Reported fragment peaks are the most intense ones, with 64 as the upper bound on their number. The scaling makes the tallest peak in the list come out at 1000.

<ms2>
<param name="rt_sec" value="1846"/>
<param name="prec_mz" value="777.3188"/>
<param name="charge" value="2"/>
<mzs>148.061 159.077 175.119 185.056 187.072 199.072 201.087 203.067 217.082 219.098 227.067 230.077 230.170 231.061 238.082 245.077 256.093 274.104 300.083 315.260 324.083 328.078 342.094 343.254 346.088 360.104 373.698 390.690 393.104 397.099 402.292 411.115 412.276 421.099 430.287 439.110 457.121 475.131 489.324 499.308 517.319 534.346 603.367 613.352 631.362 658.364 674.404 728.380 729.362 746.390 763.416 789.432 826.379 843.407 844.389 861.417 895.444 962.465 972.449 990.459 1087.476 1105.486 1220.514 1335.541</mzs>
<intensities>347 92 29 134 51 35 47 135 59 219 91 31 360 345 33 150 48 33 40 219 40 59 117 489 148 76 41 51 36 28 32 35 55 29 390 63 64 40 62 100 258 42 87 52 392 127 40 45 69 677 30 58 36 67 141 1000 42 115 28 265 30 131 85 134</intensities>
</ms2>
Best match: [+229.1629]-ISSNDDEDDDAE 99%
Modifications: a TMT 6/10/11-plex tag on the N-terminus
Molecular formula: C57[13C]4H93N14[15N]O32
Mass error: +1.0 ppm
Explained intensity: 86%
Bonds covered: 11 of 11
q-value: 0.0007
Source protein: Large ribosomal subunit protein eL22 (RpL22, P50887)
Residues: 288-299
Measured neutral mass: 1552.623 Da
Stretches of unproven order: none
Ion assignments:
y1: 148.06
y2: 219.10
b1: 343.25
b2: 430.29
b3: 517.32
b4: 631.36
b5: 746.39
b6: 861.42
b7: 990.46
b8: 1105.49
b9: 1220.51
b10: 1335.54
y2-H2O: 201.09
b2-H2O: 412.28
b3-H2O: 499.31
b4-H2O: 613.35
b5-H2O: 728.38
b5-NH3: 729.36
b6-H2O: 843.41
b6-NH3: 844.39
b7-H2O: 972.45
b8-H2O: 1087.48
a1: 315.26
a2: 402.29
a3: 489.32
a4: 603.37
a7: 962.47
int. DA-CO: 159.08
int. DA: 187.07
int. DD-CO: 203.07
int. DE-CO: 217.08
int. DE-H2O: 227.07
int. ND: 230.08
int. DD: 231.06
int. DE: 245.08
int. DDE-H2O: 342.09
int. DDD: 346.09
int. DDE: 360.10
int. DDED: 475.13
intact tag: 230.17

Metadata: Material from Drosophila melanogaster was analysed. Enzyme: trypsin. Spectra were acquired by HCD fragmentation; the instrument was Orbitrap Fusion.